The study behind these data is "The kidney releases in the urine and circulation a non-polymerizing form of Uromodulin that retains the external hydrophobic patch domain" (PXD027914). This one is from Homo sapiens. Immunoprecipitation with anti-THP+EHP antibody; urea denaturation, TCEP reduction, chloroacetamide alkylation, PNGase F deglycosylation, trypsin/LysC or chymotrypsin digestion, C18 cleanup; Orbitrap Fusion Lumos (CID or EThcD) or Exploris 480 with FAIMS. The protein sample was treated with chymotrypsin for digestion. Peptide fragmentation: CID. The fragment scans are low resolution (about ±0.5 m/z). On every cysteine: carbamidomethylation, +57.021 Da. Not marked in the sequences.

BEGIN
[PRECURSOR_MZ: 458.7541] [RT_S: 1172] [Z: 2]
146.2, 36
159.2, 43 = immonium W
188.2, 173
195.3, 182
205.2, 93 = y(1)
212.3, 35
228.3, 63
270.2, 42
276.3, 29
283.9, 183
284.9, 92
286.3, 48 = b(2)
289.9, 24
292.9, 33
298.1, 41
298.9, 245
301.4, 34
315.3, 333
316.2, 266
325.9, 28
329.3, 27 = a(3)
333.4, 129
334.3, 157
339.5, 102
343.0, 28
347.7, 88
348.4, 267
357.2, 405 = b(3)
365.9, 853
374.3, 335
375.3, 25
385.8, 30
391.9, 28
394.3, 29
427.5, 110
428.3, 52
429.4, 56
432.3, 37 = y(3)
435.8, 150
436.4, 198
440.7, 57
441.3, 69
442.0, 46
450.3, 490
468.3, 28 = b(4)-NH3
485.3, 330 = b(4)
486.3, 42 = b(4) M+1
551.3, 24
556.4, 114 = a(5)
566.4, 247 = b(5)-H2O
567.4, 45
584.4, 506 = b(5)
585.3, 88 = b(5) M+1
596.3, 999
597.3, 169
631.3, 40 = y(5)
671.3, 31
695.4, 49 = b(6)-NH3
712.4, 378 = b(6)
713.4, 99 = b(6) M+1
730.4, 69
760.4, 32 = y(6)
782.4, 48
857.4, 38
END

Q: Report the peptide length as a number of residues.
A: 7 residues long.

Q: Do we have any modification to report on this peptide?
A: No, nothing to report.

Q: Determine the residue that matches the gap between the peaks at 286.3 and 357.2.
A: The step is 70.9; alanine (A) has residue mass 71.0 and matches it.

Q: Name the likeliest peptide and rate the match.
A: REAKVQW (high, 99%)

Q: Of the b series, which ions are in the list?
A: b2, b3, b4, b5 and b6.

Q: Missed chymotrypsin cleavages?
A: No missed sites.

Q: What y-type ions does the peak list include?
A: y1, y3, y5 and y6.